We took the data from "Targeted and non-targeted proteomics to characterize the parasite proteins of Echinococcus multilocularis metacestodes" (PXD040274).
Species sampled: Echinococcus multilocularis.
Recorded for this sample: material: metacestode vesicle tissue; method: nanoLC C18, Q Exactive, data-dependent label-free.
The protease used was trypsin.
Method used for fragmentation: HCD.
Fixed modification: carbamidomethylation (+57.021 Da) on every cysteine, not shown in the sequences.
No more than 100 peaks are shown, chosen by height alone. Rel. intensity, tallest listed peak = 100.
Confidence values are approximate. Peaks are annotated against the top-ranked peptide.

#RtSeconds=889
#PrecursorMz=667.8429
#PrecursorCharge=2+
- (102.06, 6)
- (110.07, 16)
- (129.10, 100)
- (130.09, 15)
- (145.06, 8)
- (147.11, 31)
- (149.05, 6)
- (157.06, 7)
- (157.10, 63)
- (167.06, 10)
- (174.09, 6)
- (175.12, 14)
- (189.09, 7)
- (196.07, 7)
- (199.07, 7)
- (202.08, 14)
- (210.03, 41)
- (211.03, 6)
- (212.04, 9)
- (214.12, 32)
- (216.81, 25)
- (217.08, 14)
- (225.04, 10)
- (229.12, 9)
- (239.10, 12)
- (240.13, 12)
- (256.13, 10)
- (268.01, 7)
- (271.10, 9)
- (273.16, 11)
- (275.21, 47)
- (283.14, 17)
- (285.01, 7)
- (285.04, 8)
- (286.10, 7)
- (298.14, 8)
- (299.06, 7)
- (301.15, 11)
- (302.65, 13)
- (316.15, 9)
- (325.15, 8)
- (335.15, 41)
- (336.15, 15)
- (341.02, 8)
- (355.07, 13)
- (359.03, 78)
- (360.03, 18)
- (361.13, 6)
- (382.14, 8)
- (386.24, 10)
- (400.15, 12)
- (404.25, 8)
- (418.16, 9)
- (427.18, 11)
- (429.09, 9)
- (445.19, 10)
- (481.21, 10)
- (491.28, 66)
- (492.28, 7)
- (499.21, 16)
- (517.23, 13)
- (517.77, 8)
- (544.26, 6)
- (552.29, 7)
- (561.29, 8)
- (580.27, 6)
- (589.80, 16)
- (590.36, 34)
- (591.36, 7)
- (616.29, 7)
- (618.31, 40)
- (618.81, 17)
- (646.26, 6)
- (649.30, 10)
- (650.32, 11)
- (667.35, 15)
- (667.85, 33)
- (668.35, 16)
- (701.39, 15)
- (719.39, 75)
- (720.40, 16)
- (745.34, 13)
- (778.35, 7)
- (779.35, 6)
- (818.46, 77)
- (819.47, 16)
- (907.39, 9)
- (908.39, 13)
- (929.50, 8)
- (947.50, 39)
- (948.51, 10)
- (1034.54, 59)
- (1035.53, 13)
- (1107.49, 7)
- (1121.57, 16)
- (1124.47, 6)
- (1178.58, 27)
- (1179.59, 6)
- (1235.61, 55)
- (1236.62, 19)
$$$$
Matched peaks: immonium E 102.06; a2 129.10; y1-NH3 130.09; GS internal 145.06; y1 147.11; b2 157.10; SE-CO internal 189.09; SE-H2O internal 199.07; GGS internal 202.08; b3 214.12; SE internal 217.08; EV internal 229.12; a4 273.16; y2 275.21; b4-H2O 283.14; SEV-H2O internal 298.14; b4 301.15; SEV internal 316.15; GSSE internal 361.13; y3-H2O 386.24; y3 404.25; SEVE internal 445.19; y4 491.28; y4 M+1 492.28; b6-H2O 499.21; b6 517.23; y9^2 517.77; y10-H2O^2 552.29; y10^2 561.29; y11^2 589.80; y5 590.36; y5 M+1 591.36; b7 616.29; y12^2 618.31; y12^2 M+1 618.81; prec^2 667.85; prec^2 M+1 668.35; y6-H2O 701.39; y6 719.39; y6 M+1 720.40; b8 745.34; y7 818.46; y7 M+1 819.47; y8-H2O 929.50; y8 947.50; y8 M+1 948.51; y9 1034.54; y10 1121.57; y11 1178.58; y11 M+1 1179.59; y12 1235.61; y12 M+1 1236.62
What it could be:
- VGGSSEVEVSEKK - very high
Formula: C55H95N15O23
Precursor error: -1.0 ppm
Intensity explained: 66%
Bonds covered: 12 of 12
Taxon: Echinococcus multilocularis
Observed mass: 1333.671 Da
Order not fixed by the main ion series: none